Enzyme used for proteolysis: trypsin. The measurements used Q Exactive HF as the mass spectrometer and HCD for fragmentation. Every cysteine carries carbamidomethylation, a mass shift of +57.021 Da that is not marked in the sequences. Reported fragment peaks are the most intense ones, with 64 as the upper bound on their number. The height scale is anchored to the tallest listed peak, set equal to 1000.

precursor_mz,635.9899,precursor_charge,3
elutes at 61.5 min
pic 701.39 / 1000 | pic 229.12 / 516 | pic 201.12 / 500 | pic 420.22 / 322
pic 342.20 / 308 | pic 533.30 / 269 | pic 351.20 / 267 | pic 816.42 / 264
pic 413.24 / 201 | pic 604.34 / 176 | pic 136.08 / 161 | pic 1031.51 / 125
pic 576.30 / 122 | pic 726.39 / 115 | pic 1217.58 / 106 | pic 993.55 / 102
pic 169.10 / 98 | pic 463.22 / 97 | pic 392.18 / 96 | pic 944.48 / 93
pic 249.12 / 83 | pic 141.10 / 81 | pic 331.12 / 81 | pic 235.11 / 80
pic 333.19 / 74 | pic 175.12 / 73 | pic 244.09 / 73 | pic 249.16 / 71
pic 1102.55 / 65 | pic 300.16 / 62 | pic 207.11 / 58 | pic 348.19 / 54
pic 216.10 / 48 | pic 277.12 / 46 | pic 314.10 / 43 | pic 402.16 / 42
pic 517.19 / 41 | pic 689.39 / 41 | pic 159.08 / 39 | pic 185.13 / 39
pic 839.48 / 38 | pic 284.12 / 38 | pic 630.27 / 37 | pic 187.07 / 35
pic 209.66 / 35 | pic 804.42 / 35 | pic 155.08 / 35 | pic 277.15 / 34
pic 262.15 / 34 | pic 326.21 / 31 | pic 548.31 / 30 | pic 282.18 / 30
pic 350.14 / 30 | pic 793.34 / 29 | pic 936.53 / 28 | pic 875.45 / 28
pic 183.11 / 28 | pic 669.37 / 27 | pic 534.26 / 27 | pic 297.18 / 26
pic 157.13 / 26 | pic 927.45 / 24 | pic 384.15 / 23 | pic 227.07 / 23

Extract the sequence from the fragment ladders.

Precursor: m/z 635.9899; charge: 3+; neutral mass: 1904.948 Da.

The y-ion series, read from the C-terminus, with a start of 19.018 (water plus a proton):
y1 175.12: +156.10 = R
y2 262.15: +87.03 = S
y3 333.19: +71.04 = A
y4 420.22: +87.03 = S
y5 533.30: +113.08 = L/I
y6 604.34: +71.04 = A
y7 701.39: +97.05 = P
y8 816.42: +115.03 = D
y9 944.48: +128.06 = Q
y10 1031.51: +87.03 = S
y11 1102.55: +71.04 = A
y12 1217.58: +115.03 = D
Delta (MH+ - last y): 688.38 = a gap, not read here

Beginning at a proton (1.007), read the b ions from the N-terminus:
b2 229.12: +228.11 = possibly D + L/I, or E + V, or M + P
b3 342.20: +113.08 = L/I
b4 413.24: +71.04 = A
b5 576.30: +163.06 = Y
b6 689.39: +113.09 = L/I
b7 804.42: +115.03 = D
b8 875.45: +71.03 = A

These singly charged ions give only part of the sequence: <228.11>LAYLDASQDPALSASR. I and L are not distinguished.

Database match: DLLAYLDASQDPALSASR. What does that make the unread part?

DL weighs 228.111, for the gap of 228.11.
Total: 1904.948 Da calculated, 1904.948 Da from the precursor.

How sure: 99%
What each peak is: 175.12: y1, 262.15: y2, 333.19: y3, 420.22: y4, 533.30: y5, 604.34: y6, 701.39: y7, 351.20: y7++, 816.42: y8, 944.48: y9, 1031.51: y10, 1102.55: y11, 1217.58: y12, 229.12: b2, 342.20: b3, 413.24: b4, 576.30: b5, 689.39: b6, 804.42: b7, 875.45: b8, 927.45: y9-NH3, 201.12: a2, 548.31: a5, 141.10: internal PA-CO, 157.13: internal LA-CO, 159.08: internal AS, 169.10: internal PA, 185.13: internal LA, 187.07: internal DA, 207.11: internal AY-CO, 216.10: internal SQ, 235.11: internal AY, 244.09: internal QD, 249.16: internal YL-CO, 277.15: internal YL, 282.18: internal PAL, 284.12: internal DPA, 300.16: internal LDA, 331.12: internal SQD, 348.19: internal LAY, 392.18: internal YLD, 402.16: internal DASQ, 463.22: internal AYLD, 136.08: imm. Y